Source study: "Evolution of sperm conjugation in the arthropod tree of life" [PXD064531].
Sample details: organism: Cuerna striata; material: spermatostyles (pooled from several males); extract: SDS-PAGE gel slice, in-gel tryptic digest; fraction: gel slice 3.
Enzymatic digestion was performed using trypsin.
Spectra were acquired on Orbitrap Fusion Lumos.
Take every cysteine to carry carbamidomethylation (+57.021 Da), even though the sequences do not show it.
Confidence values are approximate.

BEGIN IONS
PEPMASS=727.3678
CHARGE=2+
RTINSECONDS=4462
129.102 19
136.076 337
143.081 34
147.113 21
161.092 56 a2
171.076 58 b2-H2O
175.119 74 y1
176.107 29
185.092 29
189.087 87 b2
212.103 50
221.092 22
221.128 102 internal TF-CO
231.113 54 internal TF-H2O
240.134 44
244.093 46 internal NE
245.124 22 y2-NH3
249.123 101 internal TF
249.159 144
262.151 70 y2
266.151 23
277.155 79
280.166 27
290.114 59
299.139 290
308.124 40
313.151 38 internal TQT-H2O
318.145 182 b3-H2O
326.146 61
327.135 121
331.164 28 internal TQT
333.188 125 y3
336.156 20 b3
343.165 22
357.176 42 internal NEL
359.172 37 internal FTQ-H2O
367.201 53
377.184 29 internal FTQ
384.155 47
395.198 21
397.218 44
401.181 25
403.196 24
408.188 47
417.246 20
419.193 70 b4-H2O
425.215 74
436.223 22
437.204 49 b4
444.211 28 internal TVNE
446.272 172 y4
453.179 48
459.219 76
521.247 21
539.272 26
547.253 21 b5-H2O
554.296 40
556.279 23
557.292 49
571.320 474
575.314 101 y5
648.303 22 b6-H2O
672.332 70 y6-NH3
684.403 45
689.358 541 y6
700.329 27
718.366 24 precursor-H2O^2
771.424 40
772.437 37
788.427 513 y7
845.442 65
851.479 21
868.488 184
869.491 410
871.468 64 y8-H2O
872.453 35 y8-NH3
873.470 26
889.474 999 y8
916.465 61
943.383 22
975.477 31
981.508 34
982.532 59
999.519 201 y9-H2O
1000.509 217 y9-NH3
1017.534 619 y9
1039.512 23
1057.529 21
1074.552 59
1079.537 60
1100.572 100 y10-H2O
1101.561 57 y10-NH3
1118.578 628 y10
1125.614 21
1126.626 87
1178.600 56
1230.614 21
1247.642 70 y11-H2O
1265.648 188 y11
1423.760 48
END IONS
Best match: STFTQTVNELASR
Confidence: confident
Calculated monoisotopic mass: 1452.7209 Da | Error: +0.1 ppm | Backbone bonds with an ion: 11 of 12 | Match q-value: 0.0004 | Measured neutral mass: 1452.721 Da